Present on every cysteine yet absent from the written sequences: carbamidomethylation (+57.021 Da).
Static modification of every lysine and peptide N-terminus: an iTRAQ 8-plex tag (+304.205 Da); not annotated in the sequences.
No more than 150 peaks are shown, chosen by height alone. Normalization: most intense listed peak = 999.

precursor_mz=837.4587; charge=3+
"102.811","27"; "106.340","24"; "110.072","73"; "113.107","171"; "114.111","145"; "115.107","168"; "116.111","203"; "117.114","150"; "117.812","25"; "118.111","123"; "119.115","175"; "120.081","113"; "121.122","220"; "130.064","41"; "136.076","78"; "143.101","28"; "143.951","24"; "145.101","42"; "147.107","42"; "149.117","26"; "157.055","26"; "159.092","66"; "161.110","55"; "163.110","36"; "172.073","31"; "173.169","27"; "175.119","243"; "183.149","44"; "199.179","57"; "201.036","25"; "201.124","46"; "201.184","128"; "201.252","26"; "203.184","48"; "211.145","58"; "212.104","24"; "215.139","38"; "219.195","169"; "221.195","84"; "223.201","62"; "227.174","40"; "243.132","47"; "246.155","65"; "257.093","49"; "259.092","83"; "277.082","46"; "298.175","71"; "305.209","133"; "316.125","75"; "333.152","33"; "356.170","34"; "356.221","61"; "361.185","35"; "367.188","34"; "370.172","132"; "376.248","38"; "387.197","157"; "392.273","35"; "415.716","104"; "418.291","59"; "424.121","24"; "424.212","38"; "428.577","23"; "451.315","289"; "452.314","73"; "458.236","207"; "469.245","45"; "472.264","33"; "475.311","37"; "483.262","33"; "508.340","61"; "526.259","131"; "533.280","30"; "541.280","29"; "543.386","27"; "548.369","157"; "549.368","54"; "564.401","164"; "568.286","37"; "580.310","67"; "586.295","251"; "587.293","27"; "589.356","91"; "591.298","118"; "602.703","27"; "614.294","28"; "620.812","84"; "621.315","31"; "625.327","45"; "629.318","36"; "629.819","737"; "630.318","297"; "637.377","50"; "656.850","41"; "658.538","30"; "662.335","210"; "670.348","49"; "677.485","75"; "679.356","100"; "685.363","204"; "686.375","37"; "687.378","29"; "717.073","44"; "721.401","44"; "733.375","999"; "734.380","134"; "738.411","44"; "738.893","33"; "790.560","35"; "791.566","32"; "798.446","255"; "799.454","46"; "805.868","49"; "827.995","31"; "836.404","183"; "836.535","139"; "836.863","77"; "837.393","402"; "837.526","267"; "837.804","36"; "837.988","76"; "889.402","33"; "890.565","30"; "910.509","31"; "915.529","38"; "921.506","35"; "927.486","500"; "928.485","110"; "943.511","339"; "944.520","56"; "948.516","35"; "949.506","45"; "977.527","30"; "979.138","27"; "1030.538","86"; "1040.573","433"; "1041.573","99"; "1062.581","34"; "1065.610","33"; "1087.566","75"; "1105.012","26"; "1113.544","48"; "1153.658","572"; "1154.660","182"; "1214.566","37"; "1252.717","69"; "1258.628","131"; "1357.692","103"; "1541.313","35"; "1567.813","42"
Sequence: GNDAAPISGNGVLIELVQAPDR 99%
PTMs: only the fixed ones
Formula: C101[13C]7H180N31[15N]O36
Monoisotopic mass: 2509.3443 Da
Precursor error: +4.0 ppm
Share of listed intensity explained: 53%
Bonds covered: 16 of 21
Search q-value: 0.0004
Taxon: Phaeodactylum tricornutum
Measured neutral mass: 2509.354 Da
Order not fixed by the main ion series: G1-D3, P6-I7, N10-G11, P20-D21
What each peak is: 733.38 b5, 1153.66 y10, 927.49 y8, 1040.57 y9, 943.51 b7, 798.45 y7, 586.30 y5, 175.12 y1, 121.12 tag reporter, 662.34 b4, 458.24 y4, 685.36 y6, 116.11 tag reporter, 1154.66 y10 13C, 119.12 tag reporter, 113.11 tag reporter, 115.11 tag reporter, 387.20 y3, 117.11 tag reporter, 114.11 tag reporter, 734.38 b5 13C, 305.21 cleaved tag, 370.17 y3-NH3, 1258.63 b11, 526.26 PISGNG internal, 118.11 tag reporter, 591.30 b3, 928.49 y8 13C, 1357.69 b12, 1041.57 y9 13C, 1030.54 b8, 1087.57 b9, 316.13 SGNG internal, 298.18 PIS internal, 1252.72 y11, 211.15 PI internal, 199.18 LI-CO internal, 944.52 b7 13C, 243.13 IE internal, 799.45 y7 13C, 201.12 IS internal, 183.15 PI-CO internal, 1567.81 y15, 227.17 LI internal, 215.14 IE-CO internal, 568.29 y5-H2O, 172.07 GN internal, 587.29 y5 13C

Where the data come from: Sampled organism(s): Phaeodactylum tricornutum. The sample: material: cells. The proteins underwent trypsin digestion. Data acquired on LTQ Orbitrap Velos.